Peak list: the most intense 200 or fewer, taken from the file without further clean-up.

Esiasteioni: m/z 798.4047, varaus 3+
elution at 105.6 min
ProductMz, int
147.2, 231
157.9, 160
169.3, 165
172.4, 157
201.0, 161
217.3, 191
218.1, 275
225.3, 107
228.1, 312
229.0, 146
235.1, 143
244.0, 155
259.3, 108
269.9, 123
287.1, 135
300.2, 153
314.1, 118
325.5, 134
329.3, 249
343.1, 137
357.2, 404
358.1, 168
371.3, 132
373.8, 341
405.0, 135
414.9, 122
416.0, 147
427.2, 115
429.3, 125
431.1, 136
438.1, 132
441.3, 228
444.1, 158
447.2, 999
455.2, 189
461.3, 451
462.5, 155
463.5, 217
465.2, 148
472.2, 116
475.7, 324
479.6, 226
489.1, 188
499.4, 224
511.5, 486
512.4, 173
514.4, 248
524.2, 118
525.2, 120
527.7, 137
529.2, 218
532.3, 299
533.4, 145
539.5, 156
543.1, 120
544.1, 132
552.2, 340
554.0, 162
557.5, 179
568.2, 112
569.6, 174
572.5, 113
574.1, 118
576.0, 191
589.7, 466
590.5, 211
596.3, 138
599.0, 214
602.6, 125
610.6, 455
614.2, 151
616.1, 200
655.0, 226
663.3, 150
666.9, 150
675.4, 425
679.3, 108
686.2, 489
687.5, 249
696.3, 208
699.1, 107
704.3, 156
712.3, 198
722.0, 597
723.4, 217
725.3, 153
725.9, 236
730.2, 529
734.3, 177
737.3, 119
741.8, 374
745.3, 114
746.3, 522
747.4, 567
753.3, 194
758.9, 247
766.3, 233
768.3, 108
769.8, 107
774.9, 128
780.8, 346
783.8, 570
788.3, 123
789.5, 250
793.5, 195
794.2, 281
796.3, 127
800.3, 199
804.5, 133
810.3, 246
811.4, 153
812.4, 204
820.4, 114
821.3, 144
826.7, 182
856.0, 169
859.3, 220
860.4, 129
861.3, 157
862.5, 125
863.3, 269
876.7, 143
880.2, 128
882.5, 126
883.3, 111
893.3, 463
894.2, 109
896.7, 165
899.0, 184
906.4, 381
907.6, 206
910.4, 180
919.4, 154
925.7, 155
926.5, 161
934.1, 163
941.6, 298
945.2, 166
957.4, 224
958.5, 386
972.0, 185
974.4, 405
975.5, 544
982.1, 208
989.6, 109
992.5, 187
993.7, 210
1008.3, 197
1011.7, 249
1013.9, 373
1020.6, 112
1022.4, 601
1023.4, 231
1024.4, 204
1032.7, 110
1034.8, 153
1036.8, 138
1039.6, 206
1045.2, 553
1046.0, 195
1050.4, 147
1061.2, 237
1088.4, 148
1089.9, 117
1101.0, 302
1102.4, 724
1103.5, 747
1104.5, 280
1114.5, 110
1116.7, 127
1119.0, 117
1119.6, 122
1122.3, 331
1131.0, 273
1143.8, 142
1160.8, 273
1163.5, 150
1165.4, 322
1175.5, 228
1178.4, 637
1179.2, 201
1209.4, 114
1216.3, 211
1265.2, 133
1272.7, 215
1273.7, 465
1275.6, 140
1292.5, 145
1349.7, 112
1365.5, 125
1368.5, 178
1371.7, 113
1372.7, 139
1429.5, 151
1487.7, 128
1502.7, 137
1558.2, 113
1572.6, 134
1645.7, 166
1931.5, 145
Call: M[+15.9949]LGFDDVVEVGLGADIATINEAK
ID confidence: 99%
Close rivals: none
Mods: oxidation on M1 | Precursor error: +3.8 ppm | Explained intensity: 26% | Backbone bonds with an ion: 17 of 22 | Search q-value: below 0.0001 | Source protein: 4Fe-4S binding domain protein (HMPREF0389_01130, D6GSP3) | Observed mass: 2392.192 Da | Residues whose order the peaks leave open: M1-F4, D6-V7, N20-E21
Fragment matches:
* 147.2 = y1
* 218.1 = y2
* 373.8 = y7++
* 447.2 = b4-H2O or b8++
* 461.3 = y4
* 462.5 = y4 isotope
* 465.2 = b4
* 552.2 = y11++
* 574.1 = y5
* 589.7 = b11++
* 675.4 = y6
* 686.2 = y14++
* 746.3 = y7
* 794.2 = b7
* 859.3 = y8
* 860.4 = y8 isotope
* 893.3 = b8
* 894.2 = b8 isotope
* 907.6 = y18++
* 910.4 = b18++
* 974.4 = y9
* 1022.4 = b9
* 1023.4 = b9 isotope
* 1045.2 = y10
* 1088.4 = b21++
* 1102.4 = y11
* 1103.5 = b10-H2O
* 1104.5 = b10-H2O isotope
* 1178.4 = b11
* 1179.2 = b11 isotope
* 1272.7 = y13
* 1371.7 = y14

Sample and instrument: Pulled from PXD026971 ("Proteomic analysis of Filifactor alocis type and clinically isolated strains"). The sample is from Filifactor alocis. Protein digestion was performed with trypsin. Fragmentation was carried out by HCD, with Orbitrap Fusion as the instrument. Fragment tolerance: 0.5 m/z.